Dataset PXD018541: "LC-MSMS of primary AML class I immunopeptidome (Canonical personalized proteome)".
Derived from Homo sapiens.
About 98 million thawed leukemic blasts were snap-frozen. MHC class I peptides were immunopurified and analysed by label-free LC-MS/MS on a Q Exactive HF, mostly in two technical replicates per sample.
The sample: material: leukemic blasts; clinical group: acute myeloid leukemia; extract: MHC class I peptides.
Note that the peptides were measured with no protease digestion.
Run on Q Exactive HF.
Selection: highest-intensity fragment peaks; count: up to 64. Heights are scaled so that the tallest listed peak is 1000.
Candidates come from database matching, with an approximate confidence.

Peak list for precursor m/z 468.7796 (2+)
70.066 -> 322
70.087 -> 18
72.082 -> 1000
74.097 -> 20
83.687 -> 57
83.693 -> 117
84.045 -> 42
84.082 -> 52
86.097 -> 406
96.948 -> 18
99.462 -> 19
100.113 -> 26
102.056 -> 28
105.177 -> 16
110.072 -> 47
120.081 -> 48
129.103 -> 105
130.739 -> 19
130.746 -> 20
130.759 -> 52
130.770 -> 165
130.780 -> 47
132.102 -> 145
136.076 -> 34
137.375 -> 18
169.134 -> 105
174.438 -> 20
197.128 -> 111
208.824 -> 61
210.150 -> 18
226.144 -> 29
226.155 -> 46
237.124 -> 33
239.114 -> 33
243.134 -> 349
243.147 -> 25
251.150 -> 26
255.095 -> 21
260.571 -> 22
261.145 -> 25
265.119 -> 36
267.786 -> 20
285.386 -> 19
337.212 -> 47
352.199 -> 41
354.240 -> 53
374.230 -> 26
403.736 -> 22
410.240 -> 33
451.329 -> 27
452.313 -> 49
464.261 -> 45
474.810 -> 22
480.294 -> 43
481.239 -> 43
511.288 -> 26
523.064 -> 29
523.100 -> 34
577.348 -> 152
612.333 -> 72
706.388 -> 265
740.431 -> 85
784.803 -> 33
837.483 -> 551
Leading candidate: VPKTHLEL
Reliability: high
Modifications: none | Chemical formula: C43H73N11O12 | Precursor mass error: +0.7 ppm | Matched intensity: 74% | Cleavages seen: 7 of 7 | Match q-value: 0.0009 | Protein match: Allograft inflammatory factor 1 (AIF1, P55008) | Taxon: Homo sapiens | Precursor neutral mass: 935.545 Da | Order taken from the database: none
Fragment matches:
72.082  imm V
837.483  y7
86.097  imm L/I
243.134  y2-18
70.066  imm P
706.388  internal PKTHLE
577.348  internal PKTHL
132.102  y1
197.128  b2
169.134  a2
740.431  y6
612.333  y5
84.082  imm K-17
110.072  imm H
226.155  internal PK
464.261  internal PKTH
480.294  internal KTHL
481.239  internal THLE
84.045  imm E-18
352.199  internal THL
239.114  internal TH
410.240  y7-18^2
102.056  imm E
374.230  y3
251.150  internal HL
511.288  y4
261.145  y2